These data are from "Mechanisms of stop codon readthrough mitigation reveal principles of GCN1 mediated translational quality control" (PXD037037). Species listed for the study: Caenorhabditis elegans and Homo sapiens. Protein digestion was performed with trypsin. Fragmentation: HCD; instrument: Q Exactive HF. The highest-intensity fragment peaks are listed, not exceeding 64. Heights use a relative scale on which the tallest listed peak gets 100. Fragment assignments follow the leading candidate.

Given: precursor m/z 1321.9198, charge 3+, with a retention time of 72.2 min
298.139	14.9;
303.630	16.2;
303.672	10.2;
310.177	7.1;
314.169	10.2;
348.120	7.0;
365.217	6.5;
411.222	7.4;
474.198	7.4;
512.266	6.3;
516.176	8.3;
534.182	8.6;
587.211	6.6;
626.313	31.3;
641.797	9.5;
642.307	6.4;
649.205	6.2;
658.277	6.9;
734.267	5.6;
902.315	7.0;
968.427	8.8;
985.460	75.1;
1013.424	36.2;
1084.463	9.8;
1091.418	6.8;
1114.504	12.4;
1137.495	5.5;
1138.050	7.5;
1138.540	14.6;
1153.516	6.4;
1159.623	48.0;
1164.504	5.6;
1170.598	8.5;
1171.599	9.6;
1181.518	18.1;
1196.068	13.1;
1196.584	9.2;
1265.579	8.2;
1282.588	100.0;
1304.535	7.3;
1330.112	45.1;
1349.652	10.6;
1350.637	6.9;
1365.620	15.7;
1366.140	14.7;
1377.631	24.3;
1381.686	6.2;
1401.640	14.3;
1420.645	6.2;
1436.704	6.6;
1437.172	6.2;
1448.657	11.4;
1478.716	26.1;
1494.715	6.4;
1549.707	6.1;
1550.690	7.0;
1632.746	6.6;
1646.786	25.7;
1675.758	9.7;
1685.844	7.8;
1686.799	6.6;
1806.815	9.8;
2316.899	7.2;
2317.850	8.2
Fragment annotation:
mz,ion
310.177,y2 +YK
411.222,y3 +T
512.266,y4 +T
626.313,y5 +N
985.460,y8 +PFD
1114.504,y9 +E
1282.588,y11 +PA
641.797,y11++
1381.686,y12 +V
1478.716,y13 +P
1646.786,y15 +PA
1138.050,y21++
1330.112,y25++
1365.620,y26++ +A
314.169,b3 +LEA
1091.418,b10
1304.535,b13 +AAA
968.427,y8-NH3
1265.579,y11-NH3
1549.707,y30-H2O++
298.139,int(EPA)
348.120,int(EAM[+15.9949])
365.217,int(PAPV)
474.198,int(PFDN)
Candidates:
1. LEAEGEAM[+15.9949]EDAAAPGDDRGGTQEPAPVPAEPFDNTTYK selected as M+1 - 80%
2. LEAEGEAM[+15.9949]EDAAAPGDDRGGTQ[+0.9840]EPAPVPAEPFDNTTYK - 5%
Protein: Isoform 2 of NADH dehydrogenase [ubiquinone] flavoprotein 3, mitochondrial (NDUFV3, P56181-2)
Protein positions: 400-437